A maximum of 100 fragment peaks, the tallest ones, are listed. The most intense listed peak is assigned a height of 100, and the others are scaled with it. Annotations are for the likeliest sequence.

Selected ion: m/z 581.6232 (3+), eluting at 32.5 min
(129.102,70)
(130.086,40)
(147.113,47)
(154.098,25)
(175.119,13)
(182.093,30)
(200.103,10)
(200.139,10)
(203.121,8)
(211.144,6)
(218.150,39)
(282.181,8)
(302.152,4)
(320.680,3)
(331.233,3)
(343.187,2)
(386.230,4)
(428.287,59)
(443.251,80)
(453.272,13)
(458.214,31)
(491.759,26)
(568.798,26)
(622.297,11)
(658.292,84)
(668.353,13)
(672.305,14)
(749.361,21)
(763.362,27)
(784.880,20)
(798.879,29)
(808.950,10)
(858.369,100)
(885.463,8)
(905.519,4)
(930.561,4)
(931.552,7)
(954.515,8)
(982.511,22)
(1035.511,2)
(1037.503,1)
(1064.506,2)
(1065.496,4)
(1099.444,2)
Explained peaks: 147.11 y1+ +K | 218.15 y2+ +A | 331.23 y3+ +L | 428.29 y4+ +P | 443.25 y7++ +WRD | 200.10 b2+ +AQ | 672.31 b6+ | 858.37 b8+ +AD | 658.29 b11++ +WRD | 763.36 b13++ +PL | 798.88 b14++ +A | 129.10 y1-H2O+ | 130.09 y1-NH3+ | 200.14 y2-H2O+ | 982.51 y8-H2O+ | 491.76 y8-H2O++ | 182.09 b2-H2O+ | 211.14 internal PL | 282.18 internal PLA | 343.19 internal WR | 458.21 internal DWR
Sequence: AQNSRDADWRDPLAK
Confidence in the match: 99%
PTMs: none
Error: -1.0 ppm
Matched intensity: 78%
Cleavages seen: 7 of 14
Organism: Mus musculus
Residues the ladder does not order: A1-Q2, N3-D6, A7-D8, W9-D11

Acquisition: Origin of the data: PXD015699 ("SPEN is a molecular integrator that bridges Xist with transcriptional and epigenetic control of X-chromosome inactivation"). The specimen is from Mus musculus. Sample details: material: nuclear extract; extract: GFP-trap immunoprecipitate. The peptides come from proteins digested with trypsin. Acquisition details: instrument Q Exactive HF-X, fragmentation HCD.